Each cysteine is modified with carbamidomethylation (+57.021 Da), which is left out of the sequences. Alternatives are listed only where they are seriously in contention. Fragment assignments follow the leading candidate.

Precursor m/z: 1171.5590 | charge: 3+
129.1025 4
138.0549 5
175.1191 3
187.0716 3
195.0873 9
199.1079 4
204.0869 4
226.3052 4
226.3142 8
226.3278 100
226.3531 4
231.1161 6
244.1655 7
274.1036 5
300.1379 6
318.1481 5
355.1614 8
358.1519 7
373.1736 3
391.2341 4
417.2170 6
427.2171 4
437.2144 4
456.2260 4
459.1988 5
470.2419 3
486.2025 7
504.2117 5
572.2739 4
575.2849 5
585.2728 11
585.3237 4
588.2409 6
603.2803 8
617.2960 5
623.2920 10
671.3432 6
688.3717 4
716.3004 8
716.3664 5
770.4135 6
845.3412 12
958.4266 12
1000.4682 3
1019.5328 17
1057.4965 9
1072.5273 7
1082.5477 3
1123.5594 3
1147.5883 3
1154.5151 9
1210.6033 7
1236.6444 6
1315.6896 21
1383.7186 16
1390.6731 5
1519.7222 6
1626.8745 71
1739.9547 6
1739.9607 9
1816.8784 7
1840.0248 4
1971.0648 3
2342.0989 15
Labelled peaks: 175.1191 = y1; 437.2144 = y3; 623.2920 = y4; 1019.5328 = y8; 1072.5273 = y19-NH3++; 1147.5883 = y9; 1390.6731 = y11; 1519.7222 = y12; 1816.8784 = y15
First choice: AESTSSISSTNSLSAATTPTVENEQPSLVWFDR
ID confidence: 0.90
Modified residues: none
Elemental formula: C149H234N40O58
Theoretical neutral mass: 3511.6591 Da
Share of listed intensity explained: 11%
Bonds covered: 8 of 32
Neutral mass: 3511.655 Da
Likely interfering peptide: GESVMVLPTLPEEEAKQLFPK (2+, m/z 1171.62): 187.0716 = b2; 244.1655 = y2; 274.1036 = b3; 373.1736 = b4; 391.2341 = y3; 504.2117 = b5; 603.2803 = b6; 716.3664 = b7; 1315.6896 = y11; 1626.8745 = y14; 1739.9547 = y15

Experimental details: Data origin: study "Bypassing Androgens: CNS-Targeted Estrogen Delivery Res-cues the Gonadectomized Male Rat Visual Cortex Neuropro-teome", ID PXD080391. The sample was taken from Rattus norvegicus. Sample details: strain: Brown Norway; material: visual cortex. The proteins had been digested by trypsin. Data acquired on Orbitrap Exploris 480.